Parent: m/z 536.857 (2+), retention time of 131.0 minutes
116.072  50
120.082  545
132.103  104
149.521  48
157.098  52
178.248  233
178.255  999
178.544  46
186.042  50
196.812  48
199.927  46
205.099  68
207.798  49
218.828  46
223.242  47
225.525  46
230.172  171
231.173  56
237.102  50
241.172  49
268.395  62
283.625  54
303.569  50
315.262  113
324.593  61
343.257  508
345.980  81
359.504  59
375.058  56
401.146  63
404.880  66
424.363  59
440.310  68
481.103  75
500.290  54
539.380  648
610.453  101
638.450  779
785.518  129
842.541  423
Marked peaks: 120.082 (immonium F), 132.103 (y1), 157.098 (internal GV), 205.099 (internal FG), 230.172 (whole tag), 231.173 (y2), 315.262 (a1), 343.257 (b1), 440.310 (b2), 500.290 (internal PVVFG), 539.380 (b3), 610.453 (a4), 638.450 (b4), 785.518 (b5), 842.541 (b6)
Top candidate: [TMT6plex]-LPVVFGVL
Probability: 99%
Modified residues: a TMT 6/10/11-plex tag on the N-terminus | Formula: C51[13C]4H90N9[15N]O11 | Protein: 6,7-dimethyl-8-ribityllumazine synthase (ribH, B8FXB6) | Residues: 109-116 | Measured neutral mass: 1071.699 Da | Cleavage: one end was not made by the enzyme | Order not fixed by the main ion series: none

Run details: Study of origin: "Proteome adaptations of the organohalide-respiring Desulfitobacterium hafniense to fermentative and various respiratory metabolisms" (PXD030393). The sample under study is from Desulfitobacterium hafniense DCB-2. Recorded for this sample: strain: DCB-2; material: cells; extract: OFF-Gel peptide fraction; fraction: 06. Digestion enzyme: trypsin. Instrument and fragmentation method: Orbitrap Fusion Lumos, HCD.